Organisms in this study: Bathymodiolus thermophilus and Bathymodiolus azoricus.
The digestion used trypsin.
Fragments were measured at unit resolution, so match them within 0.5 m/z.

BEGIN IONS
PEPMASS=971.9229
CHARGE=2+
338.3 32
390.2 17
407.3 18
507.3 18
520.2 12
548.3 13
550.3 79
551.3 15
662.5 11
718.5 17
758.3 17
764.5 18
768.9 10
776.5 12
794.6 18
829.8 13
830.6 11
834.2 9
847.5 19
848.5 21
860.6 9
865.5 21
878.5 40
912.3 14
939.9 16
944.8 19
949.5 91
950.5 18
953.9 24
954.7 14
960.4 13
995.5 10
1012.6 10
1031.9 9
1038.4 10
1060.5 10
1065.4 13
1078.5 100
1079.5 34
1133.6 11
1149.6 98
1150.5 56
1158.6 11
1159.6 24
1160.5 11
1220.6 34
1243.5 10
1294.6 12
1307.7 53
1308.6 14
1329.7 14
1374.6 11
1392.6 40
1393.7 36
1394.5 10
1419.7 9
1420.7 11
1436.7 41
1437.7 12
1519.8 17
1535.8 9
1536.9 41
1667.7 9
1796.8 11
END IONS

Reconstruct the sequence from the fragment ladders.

The neutral mass of the precursor (m/z 971.9229, 2+) is 1941.831 Da.

The y ladder begins at 19.018 (water plus a proton) and is read from the C-terminus:
y(n) 407.3: +388.3 = an unresolved gap
y(n) 520.2: +112.9 = L/I
y(n) 764.5: +244.3 = a gap consistent with D + E, or F + P, or L/I + M, or M(+15.99) + P
y(n) 878.5: +114.0 = N
y(n) 949.5: +71.0 = A
y(n) 1078.5: +129.0 = E
y(n) 1149.6: +71.1 = A
y(n) 1220.6: +71.0 = A
y(n) 1307.7: +87.1 = S
y(n) 1436.7: +129.0 = E
y(n) 1535.8: +99.1 = V
Delta mass, final y ion to intact peptide (MH+): 407.0 = an unresolved gap

b series, read from the N-terminus, beginning at a proton (1.007):
b(n) 507.3: +506.3 = an unresolved gap
b(n) 794.6: +287.3 = a gap consistent with M + R, or T + W
b(n) 865.5: +70.9 = A
b(n) 1065.4: +199.9 = a gap consistent with A + E, or C + P, or L/I + S, or T + V
b(n) 1294.6: +229.2 = a gap consistent with D + N, or K/Q + T
b(n) 1536.9: +242.3 = a gap consistent with E + L/I, or K/Q + N
b(n) 1667.7: +130.8 = M
b(n) 1796.8: +129.1 = E
Interval from the last b ion to the full peptide (MH+ less H2O): 128.0 = K/Q

Given the precursor mass, the b ion at 1294.6 and the y ion at 764.5 break bonds that are 115.3 apart: D
Given the precursor mass, the b ion at 1294.6 and the y ion at 520.2 break bonds that are 129.0 apart: E

From these steps alone: <gap 407.0>VESAAEANDELME(K/Q). Leu and Ile weigh the same, so both are written L.

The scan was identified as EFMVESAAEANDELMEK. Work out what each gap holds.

The gap of 407.0 is EFM, calculated 407.151.
The peptide's calculated mass is 1941.834 Da.

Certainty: confident
Peak identities: y9 = 1078.5, y10 = 1149.6, y8 = 949.5, y10 isotope = 1150.5, y12 = 1307.7, y13 = 1436.7, b14 = 1536.9, y7 = 878.5, y9 isotope = 1079.5, y11 = 1220.6, b8 = 865.5, b8-H2O = 847.5, b4 = 507.3, y3 = 407.3, y6 = 764.5, b7 = 794.6, y8 isotope = 950.5, b3-H2O = 390.2, b14-NH3 = 1519.8, y12 isotope = 1308.6, b10 = 1065.4, b12 = 1294.6, y4 = 520.2, y13 isotope = 1437.7, b7-H2O = 776.5, b16 = 1796.8, y15++ = 834.2, y14 = 1535.8, y7-H2O = 860.6, y13-NH3 = 1419.7, b15 = 1667.7